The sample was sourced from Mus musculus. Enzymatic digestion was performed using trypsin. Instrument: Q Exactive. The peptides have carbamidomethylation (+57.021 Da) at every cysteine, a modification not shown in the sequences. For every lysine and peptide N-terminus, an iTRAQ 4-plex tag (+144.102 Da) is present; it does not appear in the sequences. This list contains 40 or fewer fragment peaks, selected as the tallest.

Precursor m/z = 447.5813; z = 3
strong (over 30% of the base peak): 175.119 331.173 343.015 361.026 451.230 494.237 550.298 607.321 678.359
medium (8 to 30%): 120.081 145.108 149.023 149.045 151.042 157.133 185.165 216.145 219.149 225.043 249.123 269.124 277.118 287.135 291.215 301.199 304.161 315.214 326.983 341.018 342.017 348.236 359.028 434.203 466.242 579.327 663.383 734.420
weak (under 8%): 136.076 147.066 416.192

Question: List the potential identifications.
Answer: ADYLALVFER [99%]

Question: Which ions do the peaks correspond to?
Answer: 494.237: b3; 331.173: b2; 451.230: y3; 550.298: y4; 607.321: b4; 175.119: y1; 678.359: b5; 120.081: imm F; 663.383: y5; 466.242: a3; 734.420: y6; 216.145: b1; 579.327: a4; 434.203: y3-NH3; 249.123: internal-FE-CO; 287.135: y2-NH3; 304.161: y2; 277.118: internal-FE; 145.108: intact tag; 136.076: imm Y